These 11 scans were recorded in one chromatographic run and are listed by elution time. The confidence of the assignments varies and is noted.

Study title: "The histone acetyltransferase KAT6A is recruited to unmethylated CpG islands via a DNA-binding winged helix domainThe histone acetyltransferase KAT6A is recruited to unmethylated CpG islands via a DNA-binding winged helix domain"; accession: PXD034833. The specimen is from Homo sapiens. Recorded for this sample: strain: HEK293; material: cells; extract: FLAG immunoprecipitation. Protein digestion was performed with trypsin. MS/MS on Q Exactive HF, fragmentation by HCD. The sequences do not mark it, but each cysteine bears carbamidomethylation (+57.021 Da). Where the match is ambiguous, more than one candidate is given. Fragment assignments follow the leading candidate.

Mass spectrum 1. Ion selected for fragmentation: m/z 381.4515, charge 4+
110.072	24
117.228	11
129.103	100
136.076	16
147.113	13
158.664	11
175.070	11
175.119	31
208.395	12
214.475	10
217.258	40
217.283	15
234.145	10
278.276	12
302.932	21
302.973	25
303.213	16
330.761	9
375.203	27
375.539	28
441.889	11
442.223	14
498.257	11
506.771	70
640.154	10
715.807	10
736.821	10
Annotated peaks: no ion series assigned
Best match: no reliable match

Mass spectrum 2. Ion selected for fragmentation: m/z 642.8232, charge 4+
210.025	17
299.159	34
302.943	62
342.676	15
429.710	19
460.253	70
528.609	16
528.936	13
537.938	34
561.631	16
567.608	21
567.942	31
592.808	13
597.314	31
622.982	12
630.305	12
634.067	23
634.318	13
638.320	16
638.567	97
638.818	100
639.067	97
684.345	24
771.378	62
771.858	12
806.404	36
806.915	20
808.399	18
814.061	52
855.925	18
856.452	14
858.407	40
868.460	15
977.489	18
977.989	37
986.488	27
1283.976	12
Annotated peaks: y4 (460.25), y5 +H (597.31), y5^2+ (299.16), y6 +S (684.35), y6^2+ (342.68), y7 +S (771.38), y8 +S (858.41), y8^2+ (429.71), y15^3+ (567.61), y21^3+ (814.06), b7 (868.46), b13^2+ (806.40), b13^3+ (537.94), b14^2+ +V (855.93), b17^2+ +SSS (986.49), b17-18^2+ (977.49), b17-17^2+ (977.99), parent-18^4+ (638.32), parent-17^4+ (638.57), y15^3+ isotope (567.94), parent-17^4+ isotope (638.82), parent-17^4+ 2nd isotope (639.07)
Best match: QKQR(me)PSEERICNAVSSSHGLDR
Confidence in the match: 30%
Other contenders: QKQRPSEER(me)ICNAVSSSHGLDR (prob. 30%); QK(me)QRPSEERICNAVSSSHGLDR (prob. 25%)

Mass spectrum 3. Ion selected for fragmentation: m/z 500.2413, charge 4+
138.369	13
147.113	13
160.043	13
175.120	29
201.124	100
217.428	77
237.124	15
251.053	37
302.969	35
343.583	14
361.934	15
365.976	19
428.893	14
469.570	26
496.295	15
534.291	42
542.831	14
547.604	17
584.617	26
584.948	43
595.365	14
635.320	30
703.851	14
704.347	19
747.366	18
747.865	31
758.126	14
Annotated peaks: y1 +R (175.12), y9^2+ (534.29), y11^2+ +SD (635.32), y12^2+ +H (703.85), y12^3+ (469.57), y13^2+ +S (747.37), y14^3+ +F (547.60), a2 (201.12), y12^2+ isotope (704.35), y13^2+ isotope (747.87)
Best match: DLEFSHSDSRDQVIGHR
Confidence in the match: 90%

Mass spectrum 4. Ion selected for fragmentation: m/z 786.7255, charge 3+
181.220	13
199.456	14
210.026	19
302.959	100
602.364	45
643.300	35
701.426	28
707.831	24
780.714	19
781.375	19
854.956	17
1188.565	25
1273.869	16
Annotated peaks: y5 (602.36), y6 +V (701.43), y10 (1188.57), b11^2+ (643.30), b12^2+ +E (707.83), parent-18^3+ (780.71)
Best match: VQRPKEESSEDENEVSNILR
Confidence in the match: 90%

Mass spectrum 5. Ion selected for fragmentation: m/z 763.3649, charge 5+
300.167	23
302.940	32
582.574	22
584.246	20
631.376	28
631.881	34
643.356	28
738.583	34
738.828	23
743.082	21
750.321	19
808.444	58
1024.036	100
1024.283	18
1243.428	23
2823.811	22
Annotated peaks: no ion series assigned
Best match: no peptide assigned

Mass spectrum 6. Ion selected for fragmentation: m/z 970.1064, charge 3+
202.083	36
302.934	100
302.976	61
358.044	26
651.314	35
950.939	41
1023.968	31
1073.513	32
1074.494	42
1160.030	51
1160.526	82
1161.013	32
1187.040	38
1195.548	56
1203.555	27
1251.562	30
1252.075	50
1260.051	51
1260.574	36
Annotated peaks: no ion series assigned
Best match: no peptide assigned

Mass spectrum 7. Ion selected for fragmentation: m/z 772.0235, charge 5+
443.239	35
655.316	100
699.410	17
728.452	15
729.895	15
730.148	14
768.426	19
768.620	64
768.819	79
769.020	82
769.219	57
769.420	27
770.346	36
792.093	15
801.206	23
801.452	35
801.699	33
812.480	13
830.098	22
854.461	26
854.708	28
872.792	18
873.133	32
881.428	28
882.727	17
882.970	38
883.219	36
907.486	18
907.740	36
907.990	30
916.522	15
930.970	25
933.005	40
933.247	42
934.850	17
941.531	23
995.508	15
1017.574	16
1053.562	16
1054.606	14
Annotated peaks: no ion series assigned
Best match: unassigned

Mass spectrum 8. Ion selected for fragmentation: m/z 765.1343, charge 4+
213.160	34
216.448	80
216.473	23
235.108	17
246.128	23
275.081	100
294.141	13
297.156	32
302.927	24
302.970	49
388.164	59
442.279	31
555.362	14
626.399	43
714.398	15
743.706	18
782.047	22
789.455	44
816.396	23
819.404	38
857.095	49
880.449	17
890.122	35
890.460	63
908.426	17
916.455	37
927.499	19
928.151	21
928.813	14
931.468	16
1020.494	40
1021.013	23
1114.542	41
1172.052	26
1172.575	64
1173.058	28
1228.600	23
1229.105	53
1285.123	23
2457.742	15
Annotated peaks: no ion series assigned
Best match: unidentified

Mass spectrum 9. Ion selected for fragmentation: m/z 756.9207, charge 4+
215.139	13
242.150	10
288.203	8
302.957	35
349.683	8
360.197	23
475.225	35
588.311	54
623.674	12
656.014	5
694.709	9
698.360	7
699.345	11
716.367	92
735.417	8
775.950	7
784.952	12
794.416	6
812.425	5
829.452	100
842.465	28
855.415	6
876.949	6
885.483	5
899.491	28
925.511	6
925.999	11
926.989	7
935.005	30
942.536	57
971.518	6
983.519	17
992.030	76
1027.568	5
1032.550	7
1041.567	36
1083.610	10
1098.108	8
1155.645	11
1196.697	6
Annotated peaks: no ion series assigned
Best match: none found

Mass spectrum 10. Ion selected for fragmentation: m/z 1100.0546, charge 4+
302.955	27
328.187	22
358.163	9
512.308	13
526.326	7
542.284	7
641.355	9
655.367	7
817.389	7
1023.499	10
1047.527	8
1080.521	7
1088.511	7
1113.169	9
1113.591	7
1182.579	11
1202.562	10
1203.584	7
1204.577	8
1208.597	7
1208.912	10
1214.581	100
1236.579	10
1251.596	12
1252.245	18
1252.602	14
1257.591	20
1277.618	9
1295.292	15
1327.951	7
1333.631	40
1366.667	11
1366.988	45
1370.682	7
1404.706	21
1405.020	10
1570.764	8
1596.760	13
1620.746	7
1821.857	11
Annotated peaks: no ion series assigned
Best match: no peptide assigned

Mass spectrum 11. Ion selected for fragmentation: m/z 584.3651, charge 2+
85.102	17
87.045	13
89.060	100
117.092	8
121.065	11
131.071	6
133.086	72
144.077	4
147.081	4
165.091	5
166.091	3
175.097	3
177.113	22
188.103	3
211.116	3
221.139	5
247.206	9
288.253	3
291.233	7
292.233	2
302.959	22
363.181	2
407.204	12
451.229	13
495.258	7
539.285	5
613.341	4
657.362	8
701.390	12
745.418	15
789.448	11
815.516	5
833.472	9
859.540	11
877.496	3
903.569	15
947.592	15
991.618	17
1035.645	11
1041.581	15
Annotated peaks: y5 (613.34)
Best match: LLSLKLSHTR
Confidence in the match: 55%
Other contenders: something unlisted (prob. 45%)